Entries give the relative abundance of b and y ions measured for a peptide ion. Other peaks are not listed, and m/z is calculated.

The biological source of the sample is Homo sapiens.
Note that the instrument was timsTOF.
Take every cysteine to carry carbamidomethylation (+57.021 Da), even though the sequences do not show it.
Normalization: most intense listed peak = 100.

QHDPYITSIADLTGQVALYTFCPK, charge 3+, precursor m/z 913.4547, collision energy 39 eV
404.196|25 "y3"
551.265|24 "y4"
563.780|17 "b10^2+"
621.293|78 "b11^2+"
641.268|24 "b5"
652.312|24 "y5"
677.836|43 "b12^2+"
754.352|34 "b6"
815.376|37 "y6"
820.899|33 "b15^2+"
855.400|17 "b7"
870.434|12 "b16^2+"
928.460|60 "y7"
942.432|5 "b8"
962.494|19 "b18^2+"
999.497|100 "y8"
1098.565|13 "y9"
1126.553|19 "b10"

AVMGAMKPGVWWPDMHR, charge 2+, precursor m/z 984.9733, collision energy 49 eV
359.175|100 "b4"
430.212|83 "b5"
561.252|46 "b6"
655.298|61 "y5"
689.347|90 "b7"
786.400|54 "b8"
841.377|58 "y6"
942.490|70 "b10"
1027.457|26 "y7"
1280.599|29 "y10"
1526.728|58 "b14"

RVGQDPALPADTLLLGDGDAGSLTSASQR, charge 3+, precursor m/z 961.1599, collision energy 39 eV
556.284|74 "b5"
611.315|100 "b12^2+"
649.326|62 "y6"
667.857|66 "b13^2+"
724.374|47 "b7"
762.410|14 "y7"
809.452|39 "b16^2+"
837.458|9 "b8"
849.442|43 "y8"
866.965|94 "b17^2+"
906.464|56 "y9"
952.989|33 "b19^2+"
977.501|11 "y10"
1005.548|44 "b10"
1079.553|74 "y22^2+"
1221.622|24 "b12"
1264.576|56 "y13"
1321.598|24 "y14"

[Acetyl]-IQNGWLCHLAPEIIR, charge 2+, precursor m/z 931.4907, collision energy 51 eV
288.203|59 "y2"
455.225|100 "b4"
754.388|85 "b6"
1108.593|74 "y9"
1221.677|35 "y10"

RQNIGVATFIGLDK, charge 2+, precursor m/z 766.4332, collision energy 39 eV
375.224|24 "y3"
432.245|67 "y4"
512.294|26 "b4"
545.329|100 "y5"
569.315|6 "b5"
668.384|34 "b6"
692.398|35 "y6"
739.421|49 "b7"
840.469|31 "b8"
963.551|4 "y9"
987.537|14 "b9"
1100.621|30 "b10"
1157.643|33 "b11"
1385.754|13 "b13"